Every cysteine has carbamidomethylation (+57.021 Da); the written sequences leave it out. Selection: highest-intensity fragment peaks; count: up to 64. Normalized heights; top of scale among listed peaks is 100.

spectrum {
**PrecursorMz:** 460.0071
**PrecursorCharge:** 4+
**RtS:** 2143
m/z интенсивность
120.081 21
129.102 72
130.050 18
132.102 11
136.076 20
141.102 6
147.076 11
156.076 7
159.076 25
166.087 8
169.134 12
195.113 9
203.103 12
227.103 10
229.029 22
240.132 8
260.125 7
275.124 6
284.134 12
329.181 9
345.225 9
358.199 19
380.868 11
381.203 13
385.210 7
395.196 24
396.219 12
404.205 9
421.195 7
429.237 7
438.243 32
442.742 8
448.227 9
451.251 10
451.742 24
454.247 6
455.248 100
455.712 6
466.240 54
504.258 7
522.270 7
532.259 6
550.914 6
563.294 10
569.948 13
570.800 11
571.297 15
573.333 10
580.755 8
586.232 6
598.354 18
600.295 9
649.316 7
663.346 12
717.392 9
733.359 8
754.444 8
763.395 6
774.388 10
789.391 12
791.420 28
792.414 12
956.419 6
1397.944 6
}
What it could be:
* KSLTPAVPVESKPDKPSG: 90%
Modified residues: none
Calculated mass: 1835.9993 Da
Precursor error: +0.0 ppm
Explained intensity: 10%
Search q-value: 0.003
Species: Homo sapiens
Stretches of unproven order: K1-A6, V9-K12, P13-K15, P16-G18
Annotated peaks: 260.125 = y3, 380.868 = y11+++, 381.203 = y11+++ isotope, 522.270 = y10++, 570.800 = y11++, 571.297 = y11++ isotope, 598.354 = b6, 600.295 = y6

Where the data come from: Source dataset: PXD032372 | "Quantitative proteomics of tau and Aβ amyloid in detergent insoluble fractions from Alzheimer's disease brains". The sample was obtained from Homo sapiens. Experimental condition: material: frontal cortex; clinical group: Alzheimer's disease. Digestion was done with Lys-N. Measured on Orbitrap Eclipse (HCD).